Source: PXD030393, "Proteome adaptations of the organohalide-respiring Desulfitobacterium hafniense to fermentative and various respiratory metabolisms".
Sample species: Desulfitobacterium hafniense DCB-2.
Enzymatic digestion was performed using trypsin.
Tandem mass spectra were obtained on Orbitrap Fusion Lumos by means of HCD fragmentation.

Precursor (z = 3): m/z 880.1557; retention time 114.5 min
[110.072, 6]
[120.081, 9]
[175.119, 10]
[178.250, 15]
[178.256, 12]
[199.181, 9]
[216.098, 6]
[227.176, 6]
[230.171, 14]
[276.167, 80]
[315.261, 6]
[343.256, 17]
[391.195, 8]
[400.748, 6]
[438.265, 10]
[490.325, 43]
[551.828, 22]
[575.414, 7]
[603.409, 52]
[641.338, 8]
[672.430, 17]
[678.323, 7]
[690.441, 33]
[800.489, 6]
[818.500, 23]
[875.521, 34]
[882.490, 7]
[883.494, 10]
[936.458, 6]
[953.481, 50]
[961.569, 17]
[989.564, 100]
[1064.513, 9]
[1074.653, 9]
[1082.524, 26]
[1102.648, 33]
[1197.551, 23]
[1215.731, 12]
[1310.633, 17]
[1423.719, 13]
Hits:
* (tmt)-LFLSQGNLLLLDEPTNHLDTR | 99%
Modified residues: a TMT 6/10/11-plex tag on the N-terminus
Error: +4.7 ppm
Cleavages seen: 17 of 20
Protein match: ABC transporter related (Dhaf_2470, B8FU84)
Location: 447-467
Taxon: Desulfitobacterium hafniense
Precursor neutral mass: 2637.445 Da
Peak identities: 110.072 imm. H; 120.081 imm. F; 175.119 y1; 199.181 internal LL-CO; 216.098 internal SQ; 227.176 internal LL; 230.171 cleaved tag; 276.167 y2; 315.261 a1; 343.256 b1; 391.195 y3; 490.325 b2; 575.414 a3; 603.409 b3; 641.338 y5; 672.430 b4-H2O; 678.323 internal PTNHLD; 690.441 b4; 800.489 b5-H2O; 818.500 b5; 875.521 b6; 936.458 y8-NH3; 953.481 y8; 961.569 a7; 989.564 b7; 1064.513 y9-H2O; 1074.653 a8; 1082.524 y9; 1102.648 b8; 1197.551 y10; 1215.731 b9; 1310.633 y11; 1423.719 y12